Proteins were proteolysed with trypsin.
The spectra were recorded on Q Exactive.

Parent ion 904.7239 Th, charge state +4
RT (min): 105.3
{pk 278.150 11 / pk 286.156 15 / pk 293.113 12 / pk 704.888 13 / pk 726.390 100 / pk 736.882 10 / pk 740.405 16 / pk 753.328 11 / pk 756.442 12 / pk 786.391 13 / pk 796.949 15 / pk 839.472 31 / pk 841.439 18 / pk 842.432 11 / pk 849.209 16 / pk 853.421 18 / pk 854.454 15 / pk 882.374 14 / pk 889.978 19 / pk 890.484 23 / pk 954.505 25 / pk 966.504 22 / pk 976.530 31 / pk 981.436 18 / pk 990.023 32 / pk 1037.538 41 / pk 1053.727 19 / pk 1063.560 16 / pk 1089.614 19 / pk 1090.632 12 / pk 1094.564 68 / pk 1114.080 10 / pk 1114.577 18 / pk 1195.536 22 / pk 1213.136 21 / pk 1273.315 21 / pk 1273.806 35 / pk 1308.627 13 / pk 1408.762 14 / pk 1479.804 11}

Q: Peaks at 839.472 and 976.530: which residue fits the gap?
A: It works out to 137.058, which fits histidine (H) (residue mass 137.059).

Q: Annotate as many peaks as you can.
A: b2 at 286.156; y13++ at 704.888; y7 at 726.390; b14-H2O++ at 736.882; y14++ at 740.405; y15++ at 796.949; y8 at 839.472; y24+++ at 841.439; b7 at 853.421; y16++ at 854.454; y17++ at 889.978; y17++ 13C at 890.484; y18++ at 954.505; b8 at 966.504; y9 at 976.530; y19++ at 990.023; b9 at 1037.538; y20++ at 1063.560; y10 at 1089.614; b10 at 1094.564; y21++ at 1114.080; y21++ 13C at 1114.577; y23++ at 1213.136; y13 at 1408.762; y14 at 1479.804

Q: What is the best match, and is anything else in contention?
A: {"VWVTHTELAGPPTTFAEADLAGYVLHLPAANPTR": "near certain"}

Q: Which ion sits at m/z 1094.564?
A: m/z 1094.564, ion b10, the first 10 residues (VWVTHTELAG), charge 1+.

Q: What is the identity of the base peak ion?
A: You are looking at y7 at m/z 726.390, which corresponds to the last 7 residues (PAANPTR), charge 1+.